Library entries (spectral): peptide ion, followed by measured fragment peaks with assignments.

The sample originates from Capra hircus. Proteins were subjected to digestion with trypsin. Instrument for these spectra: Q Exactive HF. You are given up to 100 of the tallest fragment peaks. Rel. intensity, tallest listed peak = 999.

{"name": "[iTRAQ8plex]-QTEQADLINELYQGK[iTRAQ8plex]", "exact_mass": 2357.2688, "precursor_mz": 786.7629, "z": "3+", "peaks": {"101.071": [92, "immonium Q"], "102.056": [106, "immonium E"], "103.088": 41, "110.071": 146, "129.103": 58, "136.075": [386, "immonium Y"], "139.087": 73, "141.092": 78, "141.104": 61, "143.103": 60, "145.099": 151, "147.109": 201, "149.116": 52, "153.110": 41, "157.097": 37, "159.104": 61, "163.111": 64, "171.354": 40, "175.119": 66, "181.097": 92, "183.113": 47, "183.149": 146, "188.110": 50, "190.103": 44, "191.106": 833, "199.107": 71, "201.124": 47, "201.182": 403, "203.183": 262, "205.191": 132, "211.145": 92, "213.087": 47, "214.140": 48, "216.099": 56, "219.192": 303, "221.107": 55, "221.195": 234, "223.202": 89, "226.082": 127, "227.103": 100, "227.434": 54, "228.135": 95, "229.155": 42, "244.092": 270, "262.179": 44, "290.176": 85, "297.216": 53, "305.209": 153, "309.696": 81, "315.131": [83, "internal QAD"], "323.178": 73, "325.185": 47, "341.144": 152, "345.167": 54, "356.149": 39, "357.177": [103, "internal INE"], "360.246": 90, "373.172": 51, "391.238": 42, "396.210": 99, "431.730": 68, "433.269": [335, "b1"], "437.230": 38, "451.316": [221, "y1"], "454.230": 58, "457.298": 343, "465.204": 39, "480.238": 38, "489.245": 77, "493.208": 47, "508.335": [512, "y2"], "516.298": 46, "534.317": [140, "b2"], "545.788": 44, "571.340": 56, "618.384": [70, "y3-H2O"], "619.366": [216, "y3-NH3"], "636.403": [151, "y3"], "637.398": 40, "663.361": [270, "b3"], "723.868": 89, "763.424": [49, "a4"], "764.424": 53, "781.478": 87, "791.413": [188, "b4"], "792.430": 49, "799.458": [275, "y4"], "862.454": [113, "b5"], "912.545": [48, "y5"], "974.524": 48, "976.480": 60, "977.481": [999, "b6"], "979.481": 50, "1062.564": [59, "a7"], "1090.567": [437, "b7"], "1156.610": 44, "1203.640": [106, "b8"], "1204.667": 52, "1715.106": 38, "1744.213": 36}}
Certainty: 99%

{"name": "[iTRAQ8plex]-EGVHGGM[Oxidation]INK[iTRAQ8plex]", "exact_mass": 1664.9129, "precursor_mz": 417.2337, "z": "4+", "peaks": {"108.073": 45, "110.071": [362, "immonium H"], "139.084": 48, "147.108": 78, "149.573": 48, "153.107": 462, "171.157": 57, "171.233": 55, "171.295": 60, "201.182": 157, "203.184": 84, "210.622": 79, "227.414": 74, "252.108": [62, "internal HGG"], "283.173": 54, "294.688": 51, "305.207": 57, "337.196": 98, "350.204": 54, "364.203": [247, "b4++"], "364.711": 56, "392.715": [322, "b5++"], "420.721": 78, "421.225": [999, "b6++"], "434.252": [96, "b1"], "451.315": [151, "y1"], "462.740": 50, "491.274": [131, "b2"], "494.743": [252, "b7++"], "562.349": [87, "a3"], "590.341": [229, "b3"]}}
Certainty: 99%